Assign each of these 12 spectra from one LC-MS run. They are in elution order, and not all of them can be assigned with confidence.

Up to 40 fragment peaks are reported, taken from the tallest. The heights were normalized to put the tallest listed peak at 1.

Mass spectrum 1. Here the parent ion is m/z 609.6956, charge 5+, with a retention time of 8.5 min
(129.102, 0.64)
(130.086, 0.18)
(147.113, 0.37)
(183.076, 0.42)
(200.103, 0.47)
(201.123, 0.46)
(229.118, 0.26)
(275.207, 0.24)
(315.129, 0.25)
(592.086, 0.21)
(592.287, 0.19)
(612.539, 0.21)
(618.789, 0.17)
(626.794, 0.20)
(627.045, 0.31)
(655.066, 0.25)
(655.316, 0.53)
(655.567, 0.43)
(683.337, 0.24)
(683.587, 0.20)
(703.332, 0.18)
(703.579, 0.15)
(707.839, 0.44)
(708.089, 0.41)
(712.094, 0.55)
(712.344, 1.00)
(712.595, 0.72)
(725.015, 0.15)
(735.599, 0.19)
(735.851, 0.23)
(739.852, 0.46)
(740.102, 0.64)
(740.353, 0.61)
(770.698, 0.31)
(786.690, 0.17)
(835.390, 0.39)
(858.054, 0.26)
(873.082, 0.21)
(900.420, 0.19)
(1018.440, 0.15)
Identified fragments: {"129.102": "y1-H2O", "130.086": "y1-NH3", "147.113": "y1", "183.076": "b2-NH3", "200.103": "b2", "275.207": "y2", "315.129": "b3", "725.015": "y18^3", "770.698": "y19^3", "835.390": "y21^3", "873.082": "y22^3"}
Assignment: AQDIIGHHQSEDRETSDRAHDENKKK (90%)
Modified residues: none
Explained intensity: 27%
Cleavages seen: 8 of 25
Species: Homo sapiens
Observed mass: 3043.442 Da
Residues the ladder does not order: A1-Q2, G6-H7, Q9-K24

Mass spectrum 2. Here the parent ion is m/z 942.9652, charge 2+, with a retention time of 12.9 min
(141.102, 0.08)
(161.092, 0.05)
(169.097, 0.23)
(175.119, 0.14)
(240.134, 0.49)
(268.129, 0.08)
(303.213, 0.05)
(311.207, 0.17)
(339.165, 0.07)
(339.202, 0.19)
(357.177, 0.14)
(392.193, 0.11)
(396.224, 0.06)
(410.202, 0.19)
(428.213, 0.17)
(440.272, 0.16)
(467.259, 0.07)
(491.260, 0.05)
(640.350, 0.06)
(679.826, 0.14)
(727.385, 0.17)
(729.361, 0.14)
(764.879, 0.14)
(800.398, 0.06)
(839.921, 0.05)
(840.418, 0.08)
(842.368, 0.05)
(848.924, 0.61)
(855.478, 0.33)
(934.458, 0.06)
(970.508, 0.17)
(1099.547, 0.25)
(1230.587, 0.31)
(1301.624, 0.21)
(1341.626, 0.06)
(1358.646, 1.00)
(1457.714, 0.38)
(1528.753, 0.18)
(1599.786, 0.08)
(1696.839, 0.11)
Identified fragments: {"141.102": "internal PA-CO", "161.092": "a2", "169.097": "internal PA", "175.119": "y1", "240.134": "internal PAA", "268.129": "b3-H2O", "303.213": "y2", "339.165": "b4-H2O", "339.202": "internal PAAV", "357.177": "b4", "396.224": "internal PAAVG", "410.202": "b5-H2O", "428.213": "b5", "440.272": "y3", "467.259": "internal PAAVGA", "640.350": "y5", "679.826": "y12^2", "727.385": "y6", "729.361": "y13^2", "764.879": "y14^2", "800.398": "y15^2", "839.921": "y16-H2O^2", "840.418": "y16-NH3^2", "848.924": "y16^2", "855.478": "y7", "934.458": "precursor-NH3^2", "970.508": "y8", "1099.547": "y9", "1230.587": "y10", "1301.624": "y11", "1341.626": "y12-NH3", "1358.646": "y12", "1457.714": "y13", "1528.753": "y14", "1599.786": "y15", "1696.839": "y16"}
Assignment: STPAAVGAMEDKSAEHKR (99%)
Modified residues: none
Explained intensity: 95%
Cleavages seen: 15 of 17
Species: Homo sapiens
Observed mass: 1883.916 Da
Residues the ladder does not order: S1-T2, A14-E15

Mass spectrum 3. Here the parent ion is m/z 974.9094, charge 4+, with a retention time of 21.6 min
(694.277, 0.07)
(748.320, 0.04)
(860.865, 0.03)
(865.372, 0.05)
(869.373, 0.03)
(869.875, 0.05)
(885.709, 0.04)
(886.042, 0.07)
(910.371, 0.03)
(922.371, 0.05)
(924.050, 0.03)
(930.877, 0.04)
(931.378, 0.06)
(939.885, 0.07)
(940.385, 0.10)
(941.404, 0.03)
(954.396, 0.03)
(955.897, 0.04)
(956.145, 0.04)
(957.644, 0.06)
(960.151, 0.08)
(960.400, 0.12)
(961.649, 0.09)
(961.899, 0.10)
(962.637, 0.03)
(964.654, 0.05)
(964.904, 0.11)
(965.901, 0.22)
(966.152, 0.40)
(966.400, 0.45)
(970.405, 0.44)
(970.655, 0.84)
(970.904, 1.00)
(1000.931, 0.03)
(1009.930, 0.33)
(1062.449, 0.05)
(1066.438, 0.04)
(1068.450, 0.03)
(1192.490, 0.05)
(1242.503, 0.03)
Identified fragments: {"694.277": "b6", "748.320": "b13-H2O^2", "885.709": "y23^3", "886.042": "y23^3 13C", "924.050": "y24^3", "930.877": "b16-H2O^2", "931.378": "b16-NH3^2", "939.885": "b16^2", "940.385": "b16^2 13C", "941.404": "y17^2", "970.405": "precursor-H2O^4", "970.655": "precursor-NH3^4", "970.904": "precursor-NH3^4 13C", "1000.931": "y18-H2O^2", "1009.930": "y18^2", "1062.449": "y9", "1068.450": "y28^3", "1192.490": "y21^2", "1242.503": "b11"}
Assignment: GYSDRDGYGRDRDYSDHPSGGSYRDSYESYGNSR (60%) or none of these (40%)
Observed mass: 3895.608 Da

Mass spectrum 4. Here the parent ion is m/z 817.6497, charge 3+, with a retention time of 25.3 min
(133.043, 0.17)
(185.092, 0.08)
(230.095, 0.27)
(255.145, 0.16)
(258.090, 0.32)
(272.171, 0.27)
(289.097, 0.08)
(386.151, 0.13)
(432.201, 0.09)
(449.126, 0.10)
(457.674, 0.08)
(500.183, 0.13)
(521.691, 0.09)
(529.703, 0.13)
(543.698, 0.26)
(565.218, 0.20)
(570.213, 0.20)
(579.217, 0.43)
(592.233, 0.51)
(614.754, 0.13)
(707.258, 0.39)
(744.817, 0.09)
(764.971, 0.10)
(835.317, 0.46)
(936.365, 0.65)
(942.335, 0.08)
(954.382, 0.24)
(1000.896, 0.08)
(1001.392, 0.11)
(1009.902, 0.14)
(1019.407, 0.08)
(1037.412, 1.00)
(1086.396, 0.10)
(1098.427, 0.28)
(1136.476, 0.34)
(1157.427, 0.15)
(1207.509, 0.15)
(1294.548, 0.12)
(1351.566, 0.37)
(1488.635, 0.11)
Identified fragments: {"133.043": "immonium C(cam)", "230.095": "internal PC(+57.02)-CO", "255.145": "y2-NH3", "258.090": "internal PC(+57.02)", "272.171": "y2", "289.097": "internal C(+57.02)Q", "386.151": "internal PC(+57.02)Q", "432.201": "y3", "449.126": "internal C(+57.02)QC(+57.02)", "592.233": "y4", "707.258": "y5", "744.817": "y13^2", "764.971": "y19^3", "835.317": "y6", "936.365": "y7", "954.382": "y16^2", "1009.902": "y17-NH3^2", "1019.407": "y8-H2O", "1037.412": "y8", "1098.427": "y18^2", "1136.476": "y9", "1207.509": "y10", "1294.548": "y11", "1351.566": "y12", "1488.635": "y13"}
Assignment: (+43.01)-DPC(+57.02)QC(+57.02)VC(+57.02)HGSAVTTQDC(+57.02)C(+57.02)PR (99%)
Modified residues: carbamylation on the N-terminus, carbamidomethylation on C3, carbamidomethylation on C5, carbamidomethylation on C7, carbamidomethylation on C17 and carbamidomethylation on C18
Explained intensity: 75%
Cleavages seen: 15 of 19
Species: Homo sapiens
Observed mass: 2449.927 Da
Residues the ladder does not order: C3-Q4, C5-C7, P19-R20

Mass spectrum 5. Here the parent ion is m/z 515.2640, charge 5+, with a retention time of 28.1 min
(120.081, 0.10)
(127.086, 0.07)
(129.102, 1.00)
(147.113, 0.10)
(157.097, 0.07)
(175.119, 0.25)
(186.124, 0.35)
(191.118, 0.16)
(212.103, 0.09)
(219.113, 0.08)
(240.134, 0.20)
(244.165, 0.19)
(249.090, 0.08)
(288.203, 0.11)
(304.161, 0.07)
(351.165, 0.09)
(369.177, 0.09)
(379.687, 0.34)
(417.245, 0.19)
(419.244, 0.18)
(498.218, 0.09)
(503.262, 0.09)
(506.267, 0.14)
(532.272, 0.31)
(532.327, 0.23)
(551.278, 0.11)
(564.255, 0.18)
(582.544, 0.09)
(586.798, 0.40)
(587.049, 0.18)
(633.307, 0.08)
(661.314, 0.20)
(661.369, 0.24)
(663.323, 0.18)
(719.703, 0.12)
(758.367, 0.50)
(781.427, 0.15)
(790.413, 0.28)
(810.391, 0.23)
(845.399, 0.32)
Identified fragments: {"175.119": "y1", "212.103": "b2-NH3", "304.161": "y2", "379.687": "y6^2", "417.245": "y3", "532.272": "y4", "551.278": "y10^2", "586.798": "y11^2", "661.314": "y5", "758.367": "y6", "845.399": "y7"}
Assignment: (+43.01)-GKSTEEARKELQAAGKSPEDLER (90%)
Modified residues: carbamylation on the N-terminus
Explained intensity: 35%
Cleavages seen: 9 of 22
Species: Homo sapiens
Observed mass: 2571.284 Da
Residues the ladder does not order: G1-Q12, A14-K16

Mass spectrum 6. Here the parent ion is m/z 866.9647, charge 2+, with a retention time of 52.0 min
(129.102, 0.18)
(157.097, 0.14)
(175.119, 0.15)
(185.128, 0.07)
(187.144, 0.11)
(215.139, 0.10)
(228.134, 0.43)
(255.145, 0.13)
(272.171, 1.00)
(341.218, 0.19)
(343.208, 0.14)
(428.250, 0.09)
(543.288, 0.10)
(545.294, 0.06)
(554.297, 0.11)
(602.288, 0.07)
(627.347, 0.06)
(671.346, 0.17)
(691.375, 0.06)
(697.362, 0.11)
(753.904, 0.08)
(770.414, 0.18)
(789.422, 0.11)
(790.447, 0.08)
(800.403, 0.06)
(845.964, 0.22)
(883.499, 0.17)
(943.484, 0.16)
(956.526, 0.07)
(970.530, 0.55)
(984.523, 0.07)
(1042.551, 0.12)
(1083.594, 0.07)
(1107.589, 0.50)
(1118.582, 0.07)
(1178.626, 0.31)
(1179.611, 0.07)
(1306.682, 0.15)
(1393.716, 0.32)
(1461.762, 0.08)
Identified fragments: {"175.119": "y1", "185.128": "internal AL", "228.134": "internal VQ", "255.145": "y2-NH3", "272.171": "y2", "341.218": "internal LVQ", "343.208": "y3", "428.250": "internal SLVQ", "543.288": "y5", "545.294": "y10-H2O^2", "554.297": "y10^2", "671.346": "y6", "697.362": "y13^2", "753.904": "y14^2", "770.414": "y7", "789.422": "y15^2", "883.499": "y8", "970.530": "y9", "1107.589": "y10", "1178.626": "y11", "1306.682": "y12", "1393.716": "y13", "1461.762": "b14"}
Assignment: (+42.01)-LALSQAHSLVQAEAPR (99%)
Modified residues: acetylation on the N-terminus
Explained intensity: 75%
Cleavages seen: 14 of 15
Species: Homo sapiens
Observed mass: 1731.915 Da
Residues the ladder does not order: A12-E13

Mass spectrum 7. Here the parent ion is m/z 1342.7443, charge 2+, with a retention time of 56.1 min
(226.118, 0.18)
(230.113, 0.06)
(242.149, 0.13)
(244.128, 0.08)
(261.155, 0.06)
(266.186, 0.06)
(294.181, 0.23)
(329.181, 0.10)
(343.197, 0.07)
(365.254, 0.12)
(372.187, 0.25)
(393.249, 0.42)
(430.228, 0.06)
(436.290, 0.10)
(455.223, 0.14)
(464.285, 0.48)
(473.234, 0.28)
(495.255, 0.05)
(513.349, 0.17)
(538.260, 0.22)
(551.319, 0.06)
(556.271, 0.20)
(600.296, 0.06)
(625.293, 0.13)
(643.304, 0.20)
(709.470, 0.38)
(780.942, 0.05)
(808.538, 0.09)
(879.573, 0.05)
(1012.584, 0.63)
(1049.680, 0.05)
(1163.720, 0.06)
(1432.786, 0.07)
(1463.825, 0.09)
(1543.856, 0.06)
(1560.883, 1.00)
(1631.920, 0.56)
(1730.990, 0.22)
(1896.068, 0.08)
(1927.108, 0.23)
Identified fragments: {"226.118": "b2-H2O", "230.113": "internal QT", "242.149": "internal LQ", "244.128": "b2", "294.181": "internal PPV", "343.197": "internal LQT", "372.187": "b3", "393.249": "internal PPVV", "455.223": "b4-H2O", "464.285": "internal PPVVA", "473.234": "b4", "513.349": "y4", "556.271": "b5-H2O", "643.304": "b6-H2O", "709.470": "y6", "780.942": "y15^2", "808.538": "y7", "879.573": "y8", "1012.584": "y20^2", "1049.680": "y10", "1163.720": "y11", "1463.825": "y14", "1543.856": "y15-NH3", "1560.883": "y15", "1631.920": "y16", "1730.990": "y17", "1927.108": "y19"}
Assignment: (+43.01)-SLQTTSPPVVAPGNENGLAVPVPLRK (99%)
Modified residues: carbamylation on the N-terminus
Explained intensity: 84%
Cleavages seen: 15 of 25
Species: Homo sapiens
Observed mass: 2683.474 Da
Residues the ladder does not order: S1-L2, T5-S6, P8-V9, G13-E15, G17-L18, P21-V22, P23-K26

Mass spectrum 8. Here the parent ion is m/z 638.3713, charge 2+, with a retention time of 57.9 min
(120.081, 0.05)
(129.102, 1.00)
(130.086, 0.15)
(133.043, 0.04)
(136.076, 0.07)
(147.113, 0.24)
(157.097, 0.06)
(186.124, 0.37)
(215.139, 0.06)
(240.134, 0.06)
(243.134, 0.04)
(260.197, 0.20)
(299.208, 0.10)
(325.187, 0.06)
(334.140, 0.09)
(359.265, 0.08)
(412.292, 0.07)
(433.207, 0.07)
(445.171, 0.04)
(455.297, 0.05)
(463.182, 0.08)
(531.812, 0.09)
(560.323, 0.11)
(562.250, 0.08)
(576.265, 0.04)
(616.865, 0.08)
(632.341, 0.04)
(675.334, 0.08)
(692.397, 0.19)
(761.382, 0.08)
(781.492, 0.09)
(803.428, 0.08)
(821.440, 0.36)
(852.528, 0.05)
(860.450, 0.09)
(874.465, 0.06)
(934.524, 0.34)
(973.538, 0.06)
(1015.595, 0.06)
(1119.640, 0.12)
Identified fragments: {"120.081": "immonium F", "129.102": "a1", "130.086": "y1-NH3", "147.113": "y1", "157.097": "b1", "186.124": "a2", "215.139": "internal IE-CO", "243.134": "internal IE", "260.197": "y2", "299.208": "internal GKI", "325.187": "b3-NH3", "334.140": "internal EGF", "359.265": "y3", "433.207": "internal GFEV", "455.297": "b4", "463.182": "internal EGFE", "531.812": "y9^2", "560.323": "y10^2", "692.397": "y6", "803.428": "y7-H2O", "821.440": "y7", "934.524": "y8", "1119.640": "y10"}
Assignment: (+43.01)-IGKIEGFEVLK (99%)
Modified residues: carbamylation on the N-terminus
Explained intensity: 78%
Cleavages seen: 8 of 10
Species: Homo sapiens
Observed mass: 1274.728 Da
Residues the ladder does not order: G6-E8

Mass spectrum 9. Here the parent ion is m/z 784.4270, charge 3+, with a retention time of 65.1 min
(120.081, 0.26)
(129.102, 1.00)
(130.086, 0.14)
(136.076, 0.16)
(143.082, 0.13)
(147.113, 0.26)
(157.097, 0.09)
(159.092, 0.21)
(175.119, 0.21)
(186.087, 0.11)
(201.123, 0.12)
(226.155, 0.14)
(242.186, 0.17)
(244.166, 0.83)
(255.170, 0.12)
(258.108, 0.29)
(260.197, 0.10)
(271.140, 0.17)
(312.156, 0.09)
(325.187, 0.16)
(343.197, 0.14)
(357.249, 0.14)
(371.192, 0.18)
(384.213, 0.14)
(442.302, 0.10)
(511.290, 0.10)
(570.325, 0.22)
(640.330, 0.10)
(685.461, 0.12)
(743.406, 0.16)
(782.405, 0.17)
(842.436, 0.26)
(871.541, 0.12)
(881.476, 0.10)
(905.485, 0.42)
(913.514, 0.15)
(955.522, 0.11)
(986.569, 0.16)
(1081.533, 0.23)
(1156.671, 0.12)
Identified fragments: {"129.102": "y1-H2O", "130.086": "y1-NH3", "143.082": "b1", "147.113": "y1", "159.092": "immonium W", "186.087": "internal GQ", "201.123": "internal SL", "226.155": "y2-H2O", "242.186": "internal IK", "244.166": "y2", "258.108": "b2", "312.156": "internal PDV", "325.187": "b6-H2O^2", "343.197": "a3", "357.249": "y3", "371.192": "b3", "442.302": "internal SLKI", "570.325": "b5", "685.461": "y6", "782.405": "b7", "871.541": "y7", "881.476": "b8", "986.569": "y8", "1156.671": "y10"}
Assignment: (+43.01)-VDIKAPDVEGQGLDWSLKIPK (99%)
Modified residues: carbamylation on the N-terminus
Explained intensity: 65%
Cleavages seen: 13 of 20
Species: Homo sapiens
Observed mass: 2350.259 Da
Residues the ladder does not order: K4-A5, P6-D7, E9-Q11, G12-L13, S16-K18

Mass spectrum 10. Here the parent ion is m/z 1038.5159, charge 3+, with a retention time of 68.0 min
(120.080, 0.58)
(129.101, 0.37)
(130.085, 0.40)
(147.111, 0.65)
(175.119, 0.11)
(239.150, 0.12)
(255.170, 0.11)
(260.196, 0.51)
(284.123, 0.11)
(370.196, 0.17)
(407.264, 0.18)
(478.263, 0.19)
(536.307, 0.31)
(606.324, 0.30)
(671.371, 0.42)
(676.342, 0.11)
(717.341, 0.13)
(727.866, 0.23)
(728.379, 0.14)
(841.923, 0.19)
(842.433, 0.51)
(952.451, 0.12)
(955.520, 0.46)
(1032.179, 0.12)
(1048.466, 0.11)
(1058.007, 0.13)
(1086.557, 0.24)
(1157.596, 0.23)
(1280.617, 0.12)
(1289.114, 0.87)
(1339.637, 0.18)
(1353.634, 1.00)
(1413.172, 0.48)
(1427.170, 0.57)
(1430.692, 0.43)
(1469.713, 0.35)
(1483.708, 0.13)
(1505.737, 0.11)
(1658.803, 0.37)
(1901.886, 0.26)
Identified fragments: {"120.080": "b2-NH3^2", "129.101": "y1-H2O", "130.085": "y1-NH3", "147.111": "y1", "239.150": "b2-NH3", "260.196": "y2", "407.264": "y3", "478.263": "b8^2", "536.307": "y4", "606.324": "y10^2", "727.866": "y12^2", "841.923": "y14^2", "842.433": "b7", "955.520": "b8", "1032.179": "precursor-H2O^3", "1058.007": "b19^2", "1086.557": "b9", "1157.596": "b10", "1289.114": "b23^2", "1353.634": "b24^2", "1427.170": "b25^2", "1430.692": "b13", "1483.708": "b26^2", "1658.803": "b15", "1901.886": "b17"}
Assignment: VREITENLMATGDLDQDGRISFDEFIK at M+1 (90%)
Modified residues: none
Explained intensity: 77%
Cleavages seen: 12 of 26
Species: Homo sapiens
Observed mass: 3112.526 Da (M+1 peak)
Residues the ladder does not order: V1-N7, T11-D13, L14-D15, Q16-D17, G18-R19, I20-D23

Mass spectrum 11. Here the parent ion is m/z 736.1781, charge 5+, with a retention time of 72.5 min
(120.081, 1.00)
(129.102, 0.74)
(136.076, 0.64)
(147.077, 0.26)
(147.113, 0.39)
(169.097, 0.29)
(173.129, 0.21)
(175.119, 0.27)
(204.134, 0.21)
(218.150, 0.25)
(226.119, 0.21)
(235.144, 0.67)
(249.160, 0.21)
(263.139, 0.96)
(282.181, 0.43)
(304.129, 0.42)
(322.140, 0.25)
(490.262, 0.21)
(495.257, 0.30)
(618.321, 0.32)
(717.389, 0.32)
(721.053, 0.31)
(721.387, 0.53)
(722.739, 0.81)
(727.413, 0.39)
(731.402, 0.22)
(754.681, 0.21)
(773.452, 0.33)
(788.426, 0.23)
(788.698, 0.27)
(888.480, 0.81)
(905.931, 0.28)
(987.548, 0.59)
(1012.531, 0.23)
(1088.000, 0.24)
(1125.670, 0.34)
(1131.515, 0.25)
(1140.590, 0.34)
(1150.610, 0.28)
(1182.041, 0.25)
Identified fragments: {"120.081": "immonium F", "129.102": "y1-H2O", "136.076": "immonium Y", "147.113": "y1", "218.150": "y2", "235.144": "a2", "263.139": "b2", "282.181": "internal PAL", "495.257": "y5", "754.681": "y21^3", "905.931": "y17^2", "1088.000": "y20^2", "1131.515": "y21^2", "1182.041": "y22^2"}
Assignment: VYVPALIFGQLLTSSNYDDDEKKVTGGRN(+0.98)GYGAK (60%) or none of these (40%)
Observed mass: 3675.854 Da

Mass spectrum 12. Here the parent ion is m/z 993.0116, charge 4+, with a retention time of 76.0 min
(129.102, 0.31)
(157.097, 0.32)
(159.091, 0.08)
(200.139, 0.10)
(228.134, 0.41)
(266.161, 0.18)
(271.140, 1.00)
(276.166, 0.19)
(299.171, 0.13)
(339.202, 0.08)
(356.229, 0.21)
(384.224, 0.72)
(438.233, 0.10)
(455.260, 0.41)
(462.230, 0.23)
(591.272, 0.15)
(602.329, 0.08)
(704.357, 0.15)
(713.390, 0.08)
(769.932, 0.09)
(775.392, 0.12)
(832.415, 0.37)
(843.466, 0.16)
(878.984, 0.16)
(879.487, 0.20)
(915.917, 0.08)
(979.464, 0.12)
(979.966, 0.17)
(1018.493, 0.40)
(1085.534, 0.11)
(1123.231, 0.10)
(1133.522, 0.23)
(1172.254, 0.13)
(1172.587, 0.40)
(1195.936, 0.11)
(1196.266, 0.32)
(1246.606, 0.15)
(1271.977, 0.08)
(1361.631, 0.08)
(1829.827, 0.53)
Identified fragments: {"129.102": "a1", "157.097": "b1", "159.091": "immonium W", "200.139": "internal NL-CO", "228.134": "internal NL", "266.161": "internal HK", "271.140": "b2", "276.166": "y2", "299.171": "internal NLA", "356.229": "a3", "384.224": "b3", "438.233": "b4-NH3", "455.260": "b4", "462.230": "y4", "591.272": "y5", "602.329": "b5", "704.357": "y6", "775.392": "y7", "832.415": "y8", "979.464": "y17^2", "979.966": "y17^2 13C", "1018.493": "y9", "1085.534": "y28^3", "1123.231": "y29^3", "1133.522": "y10", "1172.254": "y30^3", "1172.587": "y30^3 13C", "1195.936": "y31^3", "1196.266": "y31^3 13C", "1246.606": "y11", "1361.631": "y12", "1829.827": "y16"}
Assignment: (+43.01)-LNLAFIANLFNRYPALHKPENQDIDWGALEGETR (99%)
Modified residues: carbamylation on the N-terminus
Explained intensity: 90%
Cleavages seen: 18 of 33
Species: Homo sapiens
Observed mass: 3968.017 Da
Residues the ladder does not order: A7-H17, P19-Q22, G31-E32, T33-R34

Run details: Sample source (organism): Homo sapiens. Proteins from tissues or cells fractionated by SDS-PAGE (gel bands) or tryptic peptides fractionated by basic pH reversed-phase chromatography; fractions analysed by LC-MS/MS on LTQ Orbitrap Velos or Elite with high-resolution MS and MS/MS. Experimental condition: clinical group: histologically normal; time: adult; material: natural killer cells; extract: basic reversed-phase peptide fractionation; method: basic reversed-phase fractionation, LTQ Orbitrap Elite; fraction: 15. Protein digestion was performed with trypsin. Frag. method: HCD.